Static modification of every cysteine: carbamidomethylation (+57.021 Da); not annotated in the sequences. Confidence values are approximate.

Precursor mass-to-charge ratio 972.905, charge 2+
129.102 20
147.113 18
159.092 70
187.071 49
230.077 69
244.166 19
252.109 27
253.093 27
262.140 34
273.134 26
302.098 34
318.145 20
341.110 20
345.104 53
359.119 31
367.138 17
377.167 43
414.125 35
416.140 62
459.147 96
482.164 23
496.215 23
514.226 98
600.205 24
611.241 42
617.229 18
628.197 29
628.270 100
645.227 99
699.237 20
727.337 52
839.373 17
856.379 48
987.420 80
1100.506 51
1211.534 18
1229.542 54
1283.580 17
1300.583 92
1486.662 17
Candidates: {"(carb)-GEDNWAELMEVNHDDK": "99%"}
Modifications: carbamylation on the N-terminus
Formula: C80H117N23O32S
Source protein: Ankyrin repeat domain-containing protein 13A (ANKRD13A, Q8IZ07)
Species: Homo sapiens
Residues whose order the peaks leave open: G1-E2
Peak labels: 129.102 is y1-H2O, 147.113 is y1, 159.092 is imm W, 230.077 is b2, 252.109 is internal-NH, 253.093 is internal-HD, 262.140 is y2, 341.110 is internal-EDN-H2O, 345.104 is b3, 359.119 is internal-EDN, 367.138 is internal-NHD, 377.167 is y3, 459.147 is b4, 482.164 is internal-NHDD, 496.215 is y4-H2O, 514.226 is y4, 611.241 is y5-NH3, 617.229 is a5, 628.197 is b5-NH3, 628.270 is y5, 645.227 is b5, 699.237 is b6-NH3, 727.337 is y6, 856.379 is y7, 987.420 is y8, 1100.506 is y9, 1211.534 is y10-H2O, 1229.542 is y10, 1300.583 is y11, 1486.662 is y12

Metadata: Material from Homo sapiens was analysed. Recorded for this sample: clinical group: histologically normal; time: adult; material: monocytes; extract: basic reversed-phase peptide fractionation; method: basic reversed-phase fractionation, LTQ Orbitrap Elite; fraction: 25. Proteolysis was carried out with trypsin. Fragmentation method: HCD.